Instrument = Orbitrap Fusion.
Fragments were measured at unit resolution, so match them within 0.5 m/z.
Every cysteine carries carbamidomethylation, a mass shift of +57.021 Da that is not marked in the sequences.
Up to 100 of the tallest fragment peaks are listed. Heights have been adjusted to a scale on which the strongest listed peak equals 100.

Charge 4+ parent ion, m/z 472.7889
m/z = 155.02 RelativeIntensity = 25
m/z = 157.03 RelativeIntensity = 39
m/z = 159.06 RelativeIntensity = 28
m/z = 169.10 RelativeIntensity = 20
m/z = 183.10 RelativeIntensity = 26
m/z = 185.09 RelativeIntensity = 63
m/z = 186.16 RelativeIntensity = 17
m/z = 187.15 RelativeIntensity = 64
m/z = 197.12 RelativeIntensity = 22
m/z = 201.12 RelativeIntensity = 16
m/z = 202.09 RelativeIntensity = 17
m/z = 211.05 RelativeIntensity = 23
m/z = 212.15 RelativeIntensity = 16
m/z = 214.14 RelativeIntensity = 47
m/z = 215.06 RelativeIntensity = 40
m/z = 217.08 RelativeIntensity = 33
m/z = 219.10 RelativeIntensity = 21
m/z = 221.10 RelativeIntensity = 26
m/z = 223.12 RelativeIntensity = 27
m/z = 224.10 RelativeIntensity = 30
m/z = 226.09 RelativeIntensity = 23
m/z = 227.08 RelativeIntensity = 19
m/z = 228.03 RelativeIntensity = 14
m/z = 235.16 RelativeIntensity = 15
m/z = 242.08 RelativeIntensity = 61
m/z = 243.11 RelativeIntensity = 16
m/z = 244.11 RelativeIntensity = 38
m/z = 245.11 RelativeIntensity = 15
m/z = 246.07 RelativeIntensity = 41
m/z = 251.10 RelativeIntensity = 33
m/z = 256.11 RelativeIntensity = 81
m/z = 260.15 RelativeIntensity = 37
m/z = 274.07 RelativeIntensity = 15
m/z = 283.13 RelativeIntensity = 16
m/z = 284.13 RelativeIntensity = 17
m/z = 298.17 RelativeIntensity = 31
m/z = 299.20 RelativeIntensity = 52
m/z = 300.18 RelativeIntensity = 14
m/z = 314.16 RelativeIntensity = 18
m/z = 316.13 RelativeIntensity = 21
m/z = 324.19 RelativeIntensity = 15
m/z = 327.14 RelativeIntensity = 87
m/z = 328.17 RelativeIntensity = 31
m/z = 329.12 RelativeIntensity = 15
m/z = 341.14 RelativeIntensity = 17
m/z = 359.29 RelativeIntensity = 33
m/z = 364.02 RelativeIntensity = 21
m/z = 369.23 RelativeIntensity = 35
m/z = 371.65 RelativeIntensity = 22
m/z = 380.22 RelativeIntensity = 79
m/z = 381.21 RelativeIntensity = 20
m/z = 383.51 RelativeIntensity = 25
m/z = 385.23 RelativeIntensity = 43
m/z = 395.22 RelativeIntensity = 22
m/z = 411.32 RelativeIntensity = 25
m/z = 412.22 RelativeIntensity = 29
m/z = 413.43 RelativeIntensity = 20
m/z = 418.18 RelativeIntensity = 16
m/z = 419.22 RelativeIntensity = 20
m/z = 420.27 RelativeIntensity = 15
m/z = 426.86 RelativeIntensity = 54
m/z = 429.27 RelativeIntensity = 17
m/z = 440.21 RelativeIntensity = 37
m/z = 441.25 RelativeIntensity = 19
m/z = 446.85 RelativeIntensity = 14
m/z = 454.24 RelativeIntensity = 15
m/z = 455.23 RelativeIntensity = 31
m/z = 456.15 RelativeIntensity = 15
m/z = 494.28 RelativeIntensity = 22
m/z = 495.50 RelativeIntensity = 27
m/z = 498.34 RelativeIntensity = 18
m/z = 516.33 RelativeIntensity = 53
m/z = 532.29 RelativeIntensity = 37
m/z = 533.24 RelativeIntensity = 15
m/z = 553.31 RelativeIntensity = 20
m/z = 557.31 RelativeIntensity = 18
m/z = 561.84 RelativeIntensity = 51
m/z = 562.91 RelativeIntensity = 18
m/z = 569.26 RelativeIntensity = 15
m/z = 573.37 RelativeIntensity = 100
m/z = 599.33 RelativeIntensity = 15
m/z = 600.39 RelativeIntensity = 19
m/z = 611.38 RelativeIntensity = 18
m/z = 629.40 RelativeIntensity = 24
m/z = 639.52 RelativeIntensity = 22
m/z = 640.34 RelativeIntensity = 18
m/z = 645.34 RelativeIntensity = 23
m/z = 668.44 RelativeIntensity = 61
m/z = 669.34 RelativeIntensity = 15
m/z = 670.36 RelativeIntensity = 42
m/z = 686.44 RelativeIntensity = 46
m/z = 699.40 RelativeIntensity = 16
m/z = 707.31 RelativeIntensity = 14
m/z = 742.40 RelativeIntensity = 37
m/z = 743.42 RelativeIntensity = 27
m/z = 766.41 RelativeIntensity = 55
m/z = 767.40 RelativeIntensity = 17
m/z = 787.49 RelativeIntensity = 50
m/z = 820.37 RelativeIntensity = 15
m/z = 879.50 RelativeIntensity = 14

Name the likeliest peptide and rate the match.
1. LAAAILGGVDQIHIK(+8)PGAK(+8), 0.99

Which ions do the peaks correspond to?
155.02 is y1, 157.03 is a2, 185.09 is b2, 226.09 is y2, 256.11 is b3, 283.13 is y3, 327.14 is b4, 380.22 is y4, 381.21 is y4+i, 440.21 is b5, 516.33 is y5, 553.31 is b6, 561.84 is y10^2 or b12^2, 611.38 is y11^2 or y6-H2O, 629.40 is y6, 668.44 is y13^2, 766.41 is y7 or b9, 879.50 is y8

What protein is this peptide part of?
rRNA 2'-O-methyltransferase fibrillarin (FBL, P22087), residues 144 to 162.

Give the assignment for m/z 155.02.
At m/z 155.02 the ion is y1, which denotes the last residue (K), charge 1+.

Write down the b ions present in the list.
b2, b3, b4, b5 and b6.

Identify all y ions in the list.
y1, y2, y3, y4, y5, y6, y8 and y13.